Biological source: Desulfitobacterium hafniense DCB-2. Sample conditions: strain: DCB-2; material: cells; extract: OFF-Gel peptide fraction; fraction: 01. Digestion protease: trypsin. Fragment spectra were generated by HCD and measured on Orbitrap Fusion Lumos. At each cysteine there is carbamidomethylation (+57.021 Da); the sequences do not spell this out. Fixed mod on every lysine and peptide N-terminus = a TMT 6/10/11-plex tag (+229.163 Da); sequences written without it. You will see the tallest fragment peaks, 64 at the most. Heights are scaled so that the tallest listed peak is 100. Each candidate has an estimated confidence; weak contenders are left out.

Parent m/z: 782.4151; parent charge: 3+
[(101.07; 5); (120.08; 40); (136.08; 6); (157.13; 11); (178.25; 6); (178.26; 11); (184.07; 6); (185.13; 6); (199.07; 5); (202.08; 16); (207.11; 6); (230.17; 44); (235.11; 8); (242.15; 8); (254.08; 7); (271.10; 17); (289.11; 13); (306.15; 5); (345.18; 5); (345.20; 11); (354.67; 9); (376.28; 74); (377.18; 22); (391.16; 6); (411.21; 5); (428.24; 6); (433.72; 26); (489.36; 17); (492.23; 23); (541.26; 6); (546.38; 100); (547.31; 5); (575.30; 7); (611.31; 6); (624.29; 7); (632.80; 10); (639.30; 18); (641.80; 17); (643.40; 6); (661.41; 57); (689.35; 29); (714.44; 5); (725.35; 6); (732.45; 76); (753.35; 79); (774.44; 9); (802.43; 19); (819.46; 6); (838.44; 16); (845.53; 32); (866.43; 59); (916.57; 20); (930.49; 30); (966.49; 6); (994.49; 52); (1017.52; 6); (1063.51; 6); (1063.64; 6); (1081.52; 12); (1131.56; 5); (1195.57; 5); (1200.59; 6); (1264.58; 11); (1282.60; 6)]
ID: DM(ox)FNLQSNSFAIADGLK, very strong
Theoretical neutral mass: 2344.2139 Da | Intensity explained: 85% | Bonds covered: 16 of 16 | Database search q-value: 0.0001 | Protein match: YdjI (Dhaf_3078, B8G040) | Location: 176-192 | Precursor neutral mass: 2344.223 Da | Order not shown by the fragments: none
Explained peaks:
376.28: y1
489.36: y2
546.38: y3
661.41: y4
732.45: y5
845.53: y6
916.57: y7
1063.64: y8
345.20: b1
492.23: b2
639.30: b3
753.35: b4
866.43: b5
994.49: b6
1081.52: b7
1195.57: b8
1282.60: b9
643.40: y4-18
714.44: y5-18
428.24: b2-64
575.30: b3-64
689.35: b4-64
802.43: b5-64
930.49: b6-64
1017.52: b7-64
1063.51: b7-18
1131.56: b8-64
1264.58: b9-18
611.31: a3
725.35: a4
838.44: a5
966.49: a6
157.13: int. AI-28
184.07: int. SN-18
185.13: int. AI
202.08: int. SN
207.11: int. SF-28
235.11: int. SF
242.15: int. LQ
271.10: int. SNS-18
289.11: int. SNS
306.15: int. SFA
101.07: immonium Q
120.08: immonium F
230.17: whole tag